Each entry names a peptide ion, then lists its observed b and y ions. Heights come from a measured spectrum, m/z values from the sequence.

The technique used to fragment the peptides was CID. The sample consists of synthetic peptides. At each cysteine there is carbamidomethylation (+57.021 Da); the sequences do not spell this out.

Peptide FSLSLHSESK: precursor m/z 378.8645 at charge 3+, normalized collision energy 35
450.7429 = 1.00 [y8++]
494.7404 = 0.69 [b9++]
451.2243 = 0.53 [b8++]
235.1077 = 0.23 [b2]
394.2009 = 0.20 [y7++]
234.1448 = 0.14 [y2]
350.6848 = 0.11 [y6++]
294.1428 = 0.06 [y5++]
587.2784 = 0.06 [y5]
435.2238 = 0.05 [b4]
343.1870 = 0.04 [b6++]
348.1918 = 0.03 [b3]
787.3945 = 0.03 [y7]
363.1874 = 0.02 [y3]
700.3624 = 0.02 [y6]
147.1128 = 0.01 [y1]

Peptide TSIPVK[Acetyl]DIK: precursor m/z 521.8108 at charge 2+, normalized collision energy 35
741.4505 = 1.00 [y6]
427.7709 = 0.17 [y7++]
854.5346 = 0.11 [y7]
371.2289 = 0.09 [y6++]
302.1711 = 0.07 [b3]
260.1969 = 0.05 [y2]
189.0870 = 0.04 [b2]
783.4247 = 0.03 [b7]
375.2238 = 0.02 [y3]
545.3293 = 0.01 [y4]
644.3978 = 0.01 [y5]
896.5088 = 0.01 [b8]

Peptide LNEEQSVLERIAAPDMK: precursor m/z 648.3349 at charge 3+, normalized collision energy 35
858.4352 = 1.00 [y15++]
793.9140 = 0.39 [y14++]
729.3927 = 0.29 [y13++]
665.3634 = 0.23 [y12++]
572.3132 = 0.19 [y10++]
915.4567 = 0.19 [y16++]
632.3073 = 0.17 [y6]
278.1533 = 0.15 [y2]
621.8474 = 0.11 [y11++]
833.4258 = 0.11 [b15++]
727.3859 = 0.10 [b13++]
561.2701 = 0.08 [y5]
599.8068 = 0.08 [b10++]
691.8674 = 0.08 [b12++]
228.1343 = 0.07 [b2]
515.7711 = 0.07 [y9++]
451.2498 = 0.06 [y8++]
486.2195 = 0.05 [b4]
490.2330 = 0.05 [y4]
614.2780 = 0.05 [b5]
357.1768 = 0.04 [b3]
745.3913 = 0.04 [y7]
800.3785 = 0.03 [b7]
701.3101 = 0.02 [b6]
898.9460 = 0.02 [b16++]
1382.7274 = 0.02 [b12]
373.1993 = 0.01 [y7++]
901.4924 = 0.01 [y8]
913.4625 = 0.01 [b8]

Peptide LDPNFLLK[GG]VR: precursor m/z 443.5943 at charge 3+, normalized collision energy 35
550.8324 = 1.00 [y8++]
229.1183 = 0.12 [b2]
629.4093 = 0.05 [y4]
516.3253 = 0.04 [y3]
587.2824 = 0.04 [b5]
608.3458 = 0.03 [y9++]
700.3665 = 0.03 [b6]
274.1874 = 0.02 [y2]
315.2083 = 0.02 [y4++]
371.7503 = 0.02 [y5++]

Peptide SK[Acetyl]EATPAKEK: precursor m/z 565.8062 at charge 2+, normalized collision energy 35
559.2722 = 1.00 [b5]
873.4677 = 0.53 [y8]
387.1874 = 0.41 [b3]
744.4250 = 0.41 [y7]
522.2902 = 0.34 [y9++]
258.1448 = 0.29 [b2]
727.3621 = 0.20 [b7]
673.3879 = 0.16 [y6]
458.2245 = 0.15 [b4]
475.2875 = 0.14 [y4]
855.4570 = 0.12 [b8]
984.4996 = 0.10 [b9]
404.2504 = 0.09 [y3]
572.3402 = 0.09 [y5]
276.1554 = 0.06 [y2]
364.1847 = 0.05 [b7++]
437.2375 = 0.04 [y8++]
492.7535 = 0.04 [b9++]
428.2322 = 0.03 [b8++]
280.1397 = 0.02 [b5++]

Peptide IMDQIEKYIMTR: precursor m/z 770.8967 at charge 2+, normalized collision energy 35
648.8345 = 1.00 [y10++]
940.4921 = 1.00 [y7]
714.3547 = 0.79 [y11++]
683.3545 = 0.72 [y5]
811.4495 = 0.65 [y6]
520.2912 = 0.37 [y4]
1053.5762 = 0.37 [y8]
683.8409 = 0.28 [b11++]
591.3210 = 0.25 [y9++]
730.3440 = 0.25 [b6]
407.2071 = 0.23 [y3]
601.3014 = 0.21 [b5]
1296.6616 = 0.21 [y10]
488.2173 = 0.18 [b4]
1021.5023 = 0.14 [b8]
1134.5863 = 0.14 [b9]
527.2917 = 0.12 [y8++]
1181.6348 = 0.11 [y9]
1265.6268 = 0.09 [b10]
511.2548 = 0.07 [b8++]
858.4390 = 0.07 [b7]
276.1666 = 0.05 [y2]
360.1588 = 0.05 [b3]
470.7497 = 0.05 [y7++]
567.7968 = 0.05 [b9++]
1366.6746 = 0.05 [b11]
245.1318 = 0.04 [b2]
633.3171 = 0.04 [b10++]

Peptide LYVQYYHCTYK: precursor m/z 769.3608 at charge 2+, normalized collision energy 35
631.2872 = 1.00 [y9++]
1034.4401 = 0.85 [y7]
871.3767 = 0.68 [y6]
708.3134 = 0.45 [y5]
1162.4987 = 0.42 [y8]
571.2545 = 0.33 [y4]
712.8188 = 0.29 [y10++]
277.1547 = 0.25 [b2]
1261.5670 = 0.25 [y9]
967.4672 = 0.19 [b7]
581.7529 = 0.14 [y8++]
1391.6089 = 0.10 [b10]
667.3450 = 0.09 [b5]
1228.5455 = 0.09 [b9]
376.2231 = 0.07 [b3]
1127.4979 = 0.07 [b8]
830.4083 = 0.06 [b6]
310.1761 = 0.05 [y2]
411.2238 = 0.05 [y3]
614.7764 = 0.05 [b9++]
504.2816 = 0.04 [b4]
517.7236 = 0.04 [y7++]
564.2526 = 0.01 [b8++]

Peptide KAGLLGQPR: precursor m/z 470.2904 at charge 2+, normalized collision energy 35
811.4785 = 1.00 [y8]
740.4413 = 0.80 [y7]
570.3358 = 0.78 [y5]
457.2518 = 0.77 [y4]
342.2136 = 0.26 [y6++]
483.3289 = 0.20 [b5]
370.2449 = 0.18 [b4]
272.1717 = 0.16 [y2]
683.4199 = 0.12 [y6]
668.4090 = 0.10 [b7]
175.1190 = 0.09 [y1]
200.1394 = 0.09 [b2]
400.2303 = 0.09 [y3]
540.3504 = 0.07 [b6]
242.1681 = 0.05 [b5++]
370.7243 = 0.05 [y7++]
406.2429 = 0.05 [y8++]
383.2345 = 0.04 [b8++]
765.4617 = 0.04 [b8]
257.1608 = 0.03 [b3]
334.7081 = 0.02 [b7++]
229.1295 = 0.01 [y4++]
285.6715 = 0.01 [y5++]

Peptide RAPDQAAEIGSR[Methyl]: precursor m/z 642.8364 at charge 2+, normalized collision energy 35
440.2252 = 1.00 [b4]
845.4476 = 0.93 [y8]
839.4006 = 0.39 [b8]
446.2722 = 0.33 [y4]
1057.5272 = 0.21 [y10]
1096.5382 = 0.13 [b11]
423.2274 = 0.12 [y8++]
952.4847 = 0.11 [b9]
1128.5643 = 0.11 [y11]
529.2673 = 0.09 [y10++]
717.3890 = 0.07 [y7]
1009.5061 = 0.07 [b10]
568.2838 = 0.06 [b5]
710.3580 = 0.06 [b7]
228.1455 = 0.03 [b2]
564.7858 = 0.03 [y11++]
189.1346 = 0.02 [y1]
333.1881 = 0.02 [y3]
575.3148 = 0.02 [y5]
646.3519 = 0.02 [y6]
960.4745 = 0.02 [y9]
325.1983 = 0.01 [b3]
420.2039 = 0.01 [b8++]

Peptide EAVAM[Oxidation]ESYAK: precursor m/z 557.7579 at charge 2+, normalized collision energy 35
597.2878 = 1.00 [y5]
815.3604 = 1.00 [y7]
457.7180 = 0.87 [y8++]
744.3232 = 0.71 [y6]
408.1838 = 0.70 [y7++]
468.2453 = 0.46 [y4]
381.2133 = 0.36 [y3]
218.1499 = 0.34 [y2]
914.4288 = 0.24 [y8]
201.0870 = 0.12 [b2]
300.1554 = 0.12 [b3]
493.2366 = 0.11 [y9++]
968.4030 = 0.10 [b9]
518.2279 = 0.08 [b5]
897.3658 = 0.07 [b8]
372.6653 = 0.06 [y6++]
734.3026 = 0.06 [b7]
371.1925 = 0.05 [b4]
647.2705 = 0.04 [b6]
985.4659 = 0.03 [y9]
299.1476 = 0.02 [y5++]